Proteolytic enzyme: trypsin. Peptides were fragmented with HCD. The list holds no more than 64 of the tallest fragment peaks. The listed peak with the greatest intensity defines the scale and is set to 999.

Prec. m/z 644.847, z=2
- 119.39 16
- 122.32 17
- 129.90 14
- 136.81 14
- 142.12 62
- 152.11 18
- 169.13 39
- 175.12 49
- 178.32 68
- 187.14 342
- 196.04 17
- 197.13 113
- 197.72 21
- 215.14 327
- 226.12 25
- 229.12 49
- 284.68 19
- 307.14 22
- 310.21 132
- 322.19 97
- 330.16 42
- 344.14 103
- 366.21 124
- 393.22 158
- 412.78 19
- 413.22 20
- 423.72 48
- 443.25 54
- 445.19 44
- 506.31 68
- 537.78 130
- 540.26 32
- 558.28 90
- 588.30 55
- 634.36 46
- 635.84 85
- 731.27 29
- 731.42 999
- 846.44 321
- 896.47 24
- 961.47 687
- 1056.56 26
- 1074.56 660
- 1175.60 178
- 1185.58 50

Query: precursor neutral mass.
1287.679 Da, obtained as 2 × (m/z − 1.00728).

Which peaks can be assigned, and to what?
y1 at 175.12 | a2 at 187.14 | b2-H2O at 197.13 | b2 at 215.14 | internal PQ at 226.12 | internal LD at 229.12 | b3-H2O at 310.21 | y2 at 322.19 | internal TLD at 330.16 | internal LDD at 344.14 | y6²⁺ at 366.21 | y3 at 393.22 | y7²⁺ at 423.72 | b4 at 443.25 | internal TLDD at 445.19 | y4 at 506.31 | y9²⁺ at 537.78 | b5-H2O at 540.26 | b5 at 558.28 | y10²⁺ at 588.30 | y5 at 634.36 | parent-H2O²⁺ at 635.84 | y6 at 731.42 | y7 at 846.44 | b8 at 896.47 | y8 at 961.47 | y9 at 1074.56 | y10 at 1175.60

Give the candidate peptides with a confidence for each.
LTLDDPQIAFR
Match confidence: confident, 99%

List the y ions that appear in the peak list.
y1, y2, y3, y4, y5, y6, y7, y8, y9 and y10.

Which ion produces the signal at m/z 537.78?
At m/z 537.78 the ion is y9²⁺, which denotes the last 9 residues (LDDPQIAFR), charge 2+.

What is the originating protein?
Globin domain containing protein (Rt10032_c02g0770, A0A511K8T0, Rhodotorula toruloides), residues 92 to 102 (shared; other genes: 2).